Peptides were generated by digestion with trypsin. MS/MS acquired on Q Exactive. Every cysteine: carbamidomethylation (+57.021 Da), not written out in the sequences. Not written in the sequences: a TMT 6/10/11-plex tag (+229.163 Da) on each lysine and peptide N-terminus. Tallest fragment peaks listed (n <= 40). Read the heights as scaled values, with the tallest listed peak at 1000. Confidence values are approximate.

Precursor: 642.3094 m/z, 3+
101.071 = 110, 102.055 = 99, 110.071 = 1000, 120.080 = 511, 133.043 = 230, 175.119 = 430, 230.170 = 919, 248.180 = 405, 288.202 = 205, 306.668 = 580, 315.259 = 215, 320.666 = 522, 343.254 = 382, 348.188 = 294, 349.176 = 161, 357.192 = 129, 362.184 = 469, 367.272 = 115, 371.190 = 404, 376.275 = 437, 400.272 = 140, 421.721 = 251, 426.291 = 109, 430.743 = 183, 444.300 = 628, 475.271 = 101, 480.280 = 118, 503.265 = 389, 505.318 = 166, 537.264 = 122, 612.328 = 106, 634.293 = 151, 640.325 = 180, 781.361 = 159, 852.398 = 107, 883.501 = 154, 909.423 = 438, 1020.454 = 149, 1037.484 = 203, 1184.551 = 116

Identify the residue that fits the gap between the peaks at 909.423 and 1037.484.
The spacing comes out at 128.061. That corresponds to glutamine (Q), residue mass 128.059.

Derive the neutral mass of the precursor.
In daltons, 1923.906, from (m/z − 1.00728) × 3.

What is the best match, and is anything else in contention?
1. EGSHTFQGAFGCELR | 99%

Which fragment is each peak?
101.071	immonium Q
102.055	immonium E
110.071	immonium H
120.080	immonium F
133.043	immonium C(cam)
175.119	y1
230.170	tag ion
288.202	y2
320.666	b4(2+)
362.184	b5-H2O(2+)
371.190	b5(2+)
475.271	a3
503.265	b3
537.264	b8(2+)
612.328	a4
634.293	y5
640.325	b4
781.361	y6
852.398	y7
909.423	y8
1020.454	y9-NH3
1037.484	y9
1184.551	y10

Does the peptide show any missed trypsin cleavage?
There are none.

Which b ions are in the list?
b3, b4, b5 and b8.